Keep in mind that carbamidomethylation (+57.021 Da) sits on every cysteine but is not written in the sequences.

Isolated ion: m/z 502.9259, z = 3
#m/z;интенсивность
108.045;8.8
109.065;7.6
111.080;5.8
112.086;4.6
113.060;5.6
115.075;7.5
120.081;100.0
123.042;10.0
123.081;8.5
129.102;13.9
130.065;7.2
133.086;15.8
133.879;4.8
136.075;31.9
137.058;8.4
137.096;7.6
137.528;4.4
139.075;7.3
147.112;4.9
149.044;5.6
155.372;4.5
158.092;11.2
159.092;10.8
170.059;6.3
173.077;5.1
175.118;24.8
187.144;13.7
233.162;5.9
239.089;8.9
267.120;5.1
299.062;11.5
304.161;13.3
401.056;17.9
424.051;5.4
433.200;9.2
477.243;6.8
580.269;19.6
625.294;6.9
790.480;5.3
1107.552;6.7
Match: KFILDYFFEER 90%
Calculated mass: 1505.7555 Da; Share of listed intensity explained: 46%; Organism: Homo sapiens; Precursor neutral mass: 1505.756 Da; Residues whose order the peaks leave open: K1-F7
Explained peaks: 175.118 is y1, 304.161 is y2, 433.200 is y3, 580.269 is y4, 158.092 is y1-NH3, 112.086 is Imm-R-NH3, 120.081 is Imm-F, 136.075 is Imm-Y

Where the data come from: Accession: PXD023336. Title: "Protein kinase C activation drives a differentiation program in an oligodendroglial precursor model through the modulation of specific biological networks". The analysed material came from Homo sapiens. Experimental condition: strain: MO3.13 oligodendroglial cell line; material: cells; treatment: untreated control; medium: DMEM high glucose with 10% FBS. Digestion protease: trypsin. MS instrument: Q Exactive | fragmentation: HCD.